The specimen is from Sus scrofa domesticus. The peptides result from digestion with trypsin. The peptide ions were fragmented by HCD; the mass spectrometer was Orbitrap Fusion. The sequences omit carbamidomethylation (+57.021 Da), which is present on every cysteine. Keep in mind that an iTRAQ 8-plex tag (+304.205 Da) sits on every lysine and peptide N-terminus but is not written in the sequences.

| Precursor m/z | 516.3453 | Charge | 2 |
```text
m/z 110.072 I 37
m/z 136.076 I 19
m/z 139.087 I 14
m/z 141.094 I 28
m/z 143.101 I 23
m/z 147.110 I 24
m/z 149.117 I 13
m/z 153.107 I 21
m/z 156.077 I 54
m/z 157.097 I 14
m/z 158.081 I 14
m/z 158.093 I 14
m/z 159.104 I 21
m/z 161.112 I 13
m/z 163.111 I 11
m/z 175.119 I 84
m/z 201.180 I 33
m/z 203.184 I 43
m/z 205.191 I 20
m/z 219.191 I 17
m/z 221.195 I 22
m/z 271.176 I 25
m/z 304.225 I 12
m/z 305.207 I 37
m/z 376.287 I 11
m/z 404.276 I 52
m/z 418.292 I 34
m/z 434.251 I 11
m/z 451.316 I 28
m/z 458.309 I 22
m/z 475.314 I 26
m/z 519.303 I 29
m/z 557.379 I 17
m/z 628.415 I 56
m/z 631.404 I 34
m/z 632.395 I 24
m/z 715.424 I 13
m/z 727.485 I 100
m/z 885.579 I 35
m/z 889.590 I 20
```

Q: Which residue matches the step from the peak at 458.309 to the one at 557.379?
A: A difference of 99.070 is observed; it matches valine (V), residue mass 99.068.

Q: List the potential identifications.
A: VAVGILR
How sure: 0.98

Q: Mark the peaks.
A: 158.09 y1-NH3, 175.12 y1, 271.18 y2-NH3, 376.29 a1, 404.28 b1, 458.31 y4, 475.31 b2, 557.38 y5, 628.42 y6, 631.40 b4